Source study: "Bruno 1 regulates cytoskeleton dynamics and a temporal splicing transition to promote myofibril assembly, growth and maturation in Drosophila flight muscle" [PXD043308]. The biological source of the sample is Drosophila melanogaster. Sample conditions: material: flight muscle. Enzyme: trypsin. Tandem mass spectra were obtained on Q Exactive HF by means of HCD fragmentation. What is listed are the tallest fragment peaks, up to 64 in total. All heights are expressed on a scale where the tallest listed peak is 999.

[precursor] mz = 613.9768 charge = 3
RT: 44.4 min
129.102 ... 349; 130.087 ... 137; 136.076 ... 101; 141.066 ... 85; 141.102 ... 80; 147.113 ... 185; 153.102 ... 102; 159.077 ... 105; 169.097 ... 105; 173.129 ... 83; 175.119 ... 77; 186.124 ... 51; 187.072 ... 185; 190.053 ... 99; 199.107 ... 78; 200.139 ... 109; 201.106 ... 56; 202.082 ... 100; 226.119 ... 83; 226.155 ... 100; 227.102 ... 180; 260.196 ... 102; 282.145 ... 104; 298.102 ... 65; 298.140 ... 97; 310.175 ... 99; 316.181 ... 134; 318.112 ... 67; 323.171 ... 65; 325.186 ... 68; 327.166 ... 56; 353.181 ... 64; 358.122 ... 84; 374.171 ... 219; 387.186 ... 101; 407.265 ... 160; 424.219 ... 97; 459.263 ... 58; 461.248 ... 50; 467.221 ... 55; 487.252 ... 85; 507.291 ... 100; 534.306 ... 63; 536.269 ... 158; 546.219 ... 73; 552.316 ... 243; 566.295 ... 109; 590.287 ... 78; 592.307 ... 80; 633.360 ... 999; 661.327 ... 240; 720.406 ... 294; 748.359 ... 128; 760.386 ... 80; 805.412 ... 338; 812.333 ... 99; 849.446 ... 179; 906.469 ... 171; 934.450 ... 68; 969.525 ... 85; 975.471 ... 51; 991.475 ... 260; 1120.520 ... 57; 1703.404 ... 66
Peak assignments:
147.11 → y1 +K
260.20 → y2 +I
407.27 → y3 +F
633.36 → y5 +PE
805.41 → y7 +GD
934.45 → y8 +E
991.48 → y9 +G
1120.52 → y10 +E
226.16 → b2 +KP
552.32 → b5 +PQT
325.19 → b6++ +P
720.41 → b7 +A
849.45 → b8 +E
906.47 → b9 +G
129.10 → y1-H2O
130.09 → y1-NH3
153.10 → b3-H2O++
534.31 → b5-H2O
316.18 → b6-H2O++
141.10 → int. PA-CO
159.08 → int. EG-CO
169.10 → int. PA
187.07 → int. EG
199.11 → int. TP
226.12 → int. PQ
227.10 → int. PE
298.14 → int. PAE
323.17 → int. PPQ
327.17 → int. PQT
374.17 → int. PEF
424.22 → int. PPQT
487.25 → int. PEFI
592.31 → int. PPQTPA
ID: KPPQTPAEGEGDPEFIK
Certainty: firm, 99%
Close rivals: n/a
Modified residues: none | Elemental formula: C82H126N20O28 | Calculated mass: 1838.9050 Da | Precursor mass error: +1.9 ppm | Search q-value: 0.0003 | Neutral mass: 1838.909 Da | Specificity: one end was not made by the enzyme